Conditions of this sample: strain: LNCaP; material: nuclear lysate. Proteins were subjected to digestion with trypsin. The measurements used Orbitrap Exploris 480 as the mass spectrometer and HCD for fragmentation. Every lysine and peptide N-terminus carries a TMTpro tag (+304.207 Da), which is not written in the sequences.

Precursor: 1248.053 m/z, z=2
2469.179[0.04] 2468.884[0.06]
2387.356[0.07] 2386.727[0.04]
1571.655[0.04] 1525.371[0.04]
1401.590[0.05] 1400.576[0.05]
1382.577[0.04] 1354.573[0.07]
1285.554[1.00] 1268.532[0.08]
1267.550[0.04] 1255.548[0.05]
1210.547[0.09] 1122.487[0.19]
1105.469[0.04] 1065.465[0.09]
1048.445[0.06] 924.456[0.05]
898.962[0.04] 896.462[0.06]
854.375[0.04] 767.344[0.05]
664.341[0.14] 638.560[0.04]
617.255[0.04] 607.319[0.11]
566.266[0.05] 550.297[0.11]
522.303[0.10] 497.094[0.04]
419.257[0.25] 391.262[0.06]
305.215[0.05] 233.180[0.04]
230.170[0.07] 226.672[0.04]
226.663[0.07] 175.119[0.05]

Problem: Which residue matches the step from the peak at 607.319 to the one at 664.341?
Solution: Measured gap 57.022 versus residue mass 57.021: a match to glycine (G).

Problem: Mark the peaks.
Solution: y1 +R at 175.119, y6 at 566.266, y9 +GGS at 767.344, y10 +S at 854.375, y13 +PGG at 1065.465, y14 +G at 1122.487, y15 +Y at 1285.554, y16 +N(+0.98) at 1400.576, y19 +GGG at 1571.655, b1 +N at 419.257, b2 +M at 550.297, b3 +G at 607.319, b4 +G at 664.341, b6 +PY at 924.456, b10 at 1210.547, y13-NH3 at 1048.445, y14-NH3 at 1105.469, y15-H2O at 1267.550, y15-NH3 at 1268.532, y16-H2O at 1382.577, a1 at 391.262, a2 at 522.303, a6 at 896.462, intact tag at 305.215, y16 isotope at 1401.590

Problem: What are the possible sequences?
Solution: NMGGPYGGGN(+0.98)YGPGGSGGSGGYGGR
Probability correct: 99%